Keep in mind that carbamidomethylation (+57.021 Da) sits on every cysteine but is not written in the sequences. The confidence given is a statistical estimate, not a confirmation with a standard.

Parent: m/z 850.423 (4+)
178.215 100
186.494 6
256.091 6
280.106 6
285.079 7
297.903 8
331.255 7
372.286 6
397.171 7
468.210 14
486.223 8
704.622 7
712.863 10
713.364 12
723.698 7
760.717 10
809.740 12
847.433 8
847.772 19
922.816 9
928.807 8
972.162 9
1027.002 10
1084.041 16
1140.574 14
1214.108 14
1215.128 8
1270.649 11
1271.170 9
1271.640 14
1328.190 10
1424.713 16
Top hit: (ac)-AVDSAMELLFLDTFK(gg)HPSAEQSSHIDVVR
How sure: 60%
Observed mass: 3397.663 Da
Fragment matches:
b4-H2O 397.171
b5-H2O 468.210
b5 486.223
y13++ 712.863
y13++ M+1 713.364
y19+++ 760.717
y20+++ 809.740
y21+++ 847.433
y21+++ M+1 847.772
y19++ 1140.574
y20++ 1214.108
y21++ 1270.649
y13 1424.713

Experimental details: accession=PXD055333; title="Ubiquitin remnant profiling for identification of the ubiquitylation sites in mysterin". organism=Homo sapiens. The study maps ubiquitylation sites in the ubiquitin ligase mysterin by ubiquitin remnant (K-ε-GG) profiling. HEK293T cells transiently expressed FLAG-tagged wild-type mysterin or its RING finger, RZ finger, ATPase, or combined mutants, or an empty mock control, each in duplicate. Recorded for this sample: strain: HEK293T; material: cells; genotype: mysterin RING finger and ATPase mutant (H4014N/K2426A/K2775A) overexpression; extract: K-ε-GG ubiquitin remnant peptide enrichment. Proteolytic enzyme: trypsin. Tandem mass spectra were obtained on Orbitrap Fusion Lumos by means of HCD fragmentation.